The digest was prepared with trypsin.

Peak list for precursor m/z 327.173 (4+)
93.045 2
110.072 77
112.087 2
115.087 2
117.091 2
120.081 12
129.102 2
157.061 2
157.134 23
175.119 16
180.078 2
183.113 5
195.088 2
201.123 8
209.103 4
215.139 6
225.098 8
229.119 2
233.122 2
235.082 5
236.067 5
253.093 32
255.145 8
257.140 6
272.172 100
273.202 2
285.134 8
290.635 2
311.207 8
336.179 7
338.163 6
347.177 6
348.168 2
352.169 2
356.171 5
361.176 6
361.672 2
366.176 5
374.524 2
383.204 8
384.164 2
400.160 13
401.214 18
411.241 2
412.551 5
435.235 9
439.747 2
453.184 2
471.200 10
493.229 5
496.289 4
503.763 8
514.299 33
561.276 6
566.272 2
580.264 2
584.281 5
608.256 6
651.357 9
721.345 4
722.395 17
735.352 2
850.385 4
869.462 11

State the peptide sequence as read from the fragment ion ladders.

Precursor m/z = 327.173, charge = 4+, neutral mass = 1304.663 Da.

y ions read from the C-terminal end; the starting point is water plus a proton (19.018):
y1 175.119: +156.101 = R
y2 272.172: +97.053 = P
y3 401.214: +129.042 = E
y4 514.299: +113.085 = L/I
y5 651.357: +137.058 = H
y6 722.395: +71.038 = A
y7 869.462: +147.067 = F
Step from the last y ion to MH+: 436.21 = unidentified residues

From these steps alone: <gap 436.21>FAHLEPR. Any L could be I.

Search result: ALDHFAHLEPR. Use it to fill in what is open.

436.21 Da is ALDH, whose residues add up to 436.207.
Total: 1304.663 Da calculated, 1304.663 Da from the precursor.

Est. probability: 0.99
Annotated peaks:
* 175.119 = y1
* 272.172 = y2
* 401.214 = y3
* 514.299 = y4
* 651.357 = y5
* 722.395 = y6
* 869.462 = y7
* 435.235 = y7^2+
* 503.763 = y8^2+
* 336.179 = y8^3+
* 561.276 = y9^2+
* 374.524 = y9^3+
* 584.281 = b5
* 255.145 = y2-17
* 383.204 = y3-18
* 496.289 = y4-18
* 157.134 = a2
* 201.123 = int. LD-28
* 209.103 = int. AH
* 225.098 = int. DH-28
* 229.119 = int. LD
* 253.093 = int. DH
* 257.140 = int. HF-28
* 285.134 = int. HF
* 356.171 = int. HFA
* 366.176 = int. LDH
* 400.160 = int. DHF
* 471.200 = int. DHFA
* 493.229 = int. HFAH
* 110.072 = imm(H)
* 112.087 = imm(R-17)
* 120.081 = imm(F)